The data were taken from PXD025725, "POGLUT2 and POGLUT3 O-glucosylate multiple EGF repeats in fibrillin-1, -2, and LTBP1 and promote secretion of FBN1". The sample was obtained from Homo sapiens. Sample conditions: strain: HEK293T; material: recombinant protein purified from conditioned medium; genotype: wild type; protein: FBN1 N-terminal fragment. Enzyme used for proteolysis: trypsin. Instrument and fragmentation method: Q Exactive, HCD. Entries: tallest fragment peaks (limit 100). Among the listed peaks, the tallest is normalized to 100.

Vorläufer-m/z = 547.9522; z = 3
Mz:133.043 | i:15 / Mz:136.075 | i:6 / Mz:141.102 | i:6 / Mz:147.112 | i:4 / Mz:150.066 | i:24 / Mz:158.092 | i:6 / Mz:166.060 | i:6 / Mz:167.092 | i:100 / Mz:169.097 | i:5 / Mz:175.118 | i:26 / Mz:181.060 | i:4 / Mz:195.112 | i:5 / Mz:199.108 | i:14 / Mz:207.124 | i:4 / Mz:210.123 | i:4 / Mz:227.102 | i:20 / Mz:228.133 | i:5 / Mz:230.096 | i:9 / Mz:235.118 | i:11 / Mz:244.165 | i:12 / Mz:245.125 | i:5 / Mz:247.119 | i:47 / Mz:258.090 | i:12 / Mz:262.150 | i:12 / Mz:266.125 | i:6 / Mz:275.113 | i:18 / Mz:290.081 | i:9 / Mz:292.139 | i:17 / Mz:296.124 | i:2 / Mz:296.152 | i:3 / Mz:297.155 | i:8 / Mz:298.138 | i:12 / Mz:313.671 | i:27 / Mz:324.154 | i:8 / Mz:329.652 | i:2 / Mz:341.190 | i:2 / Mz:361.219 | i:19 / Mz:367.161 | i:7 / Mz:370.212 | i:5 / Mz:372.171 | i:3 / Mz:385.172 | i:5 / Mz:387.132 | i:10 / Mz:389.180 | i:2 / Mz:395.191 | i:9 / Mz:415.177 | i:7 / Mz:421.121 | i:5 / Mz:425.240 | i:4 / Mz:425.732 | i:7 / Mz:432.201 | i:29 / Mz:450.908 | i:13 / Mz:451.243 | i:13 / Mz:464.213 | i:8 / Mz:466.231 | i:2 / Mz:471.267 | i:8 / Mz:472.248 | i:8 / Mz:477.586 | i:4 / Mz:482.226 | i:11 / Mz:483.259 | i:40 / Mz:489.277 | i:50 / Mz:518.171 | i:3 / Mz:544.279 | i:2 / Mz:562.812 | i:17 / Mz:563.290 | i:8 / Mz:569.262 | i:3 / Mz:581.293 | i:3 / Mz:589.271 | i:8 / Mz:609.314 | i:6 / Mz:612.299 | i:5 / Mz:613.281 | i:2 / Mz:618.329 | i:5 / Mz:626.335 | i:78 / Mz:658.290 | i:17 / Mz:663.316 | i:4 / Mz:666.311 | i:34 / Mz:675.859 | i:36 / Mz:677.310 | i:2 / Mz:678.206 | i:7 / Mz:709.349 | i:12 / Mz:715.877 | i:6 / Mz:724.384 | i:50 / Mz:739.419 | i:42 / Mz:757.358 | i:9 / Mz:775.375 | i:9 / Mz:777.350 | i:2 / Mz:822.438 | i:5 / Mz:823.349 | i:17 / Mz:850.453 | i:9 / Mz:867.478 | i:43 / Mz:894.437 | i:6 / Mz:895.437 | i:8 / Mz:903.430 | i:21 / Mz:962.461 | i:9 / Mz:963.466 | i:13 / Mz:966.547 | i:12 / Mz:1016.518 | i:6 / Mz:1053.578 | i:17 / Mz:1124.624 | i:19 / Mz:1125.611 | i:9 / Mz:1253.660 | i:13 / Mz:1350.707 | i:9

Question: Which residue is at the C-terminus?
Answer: Arginine, i.e. R.

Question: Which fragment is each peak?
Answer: 175.118 (y1 +R), 262.150 (y2 +S), 361.219 (y3 +V), 489.277 (y4 +Q), 626.335 (y5 +H), 313.671 (y5^2+), 739.419 (y6 +I), 370.212 (y6^2+), 867.478 (y7 +Q), 966.547 (y8 +V), 1053.578 (y9 +S), 1124.624 (y10 +A), 562.812 (y10^2+), 1253.660 (y11 +E), 1350.707 (y12 +P), 675.859 (y12^2+), 450.908 (y12^3+), 724.384 (y13^2+ +P), 483.259 (y13^3+), 292.139 (b2 +H[Carbamidomethyl]P), 589.271 (b5 +PEA), 775.375 (b7 +SV), 903.430 (b8 +Q), 1016.518 (b9 +I), 158.092 (y1-NH3), 245.125 (y2-NH3), 471.267 (y4-H2O), 472.248 (y4-NH3), 609.314 (y5-NH3), 850.453 (y7-NH3), 425.240 (y7-H2O^2+), 425.732 (y7-NH3^2+), 618.329 (y11-H2O^2+), 715.877 (y13-NH3^2+), 658.290 (b6-H2O), 329.652 (b6-H2O^2+), 757.358 (b7-H2O), 167.092 (a1), 195.112 (internal-PP), 199.108 (internal-PE-CO), 227.102 (internal-PE), 228.133 (internal-VQ), 266.125 (internal-HQ), 298.138 (internal-PEA), 324.154 (internal-PPE), 385.172 (internal-PEAS), 395.191 (internal-PPEA), 482.226 (internal-PPEAS), 581.293 (internal-PPEASV), 612.299 (internal-PEASVQ), 451.243 (y12^3+ 13C)

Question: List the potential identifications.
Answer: H[Carbamidomethyl]PPEASVQIHQVSR (prob. 0.85); else [Carbamidomethyl]-HPPEASVQIHQVSR (prob. 0.05)
Localization is not certain.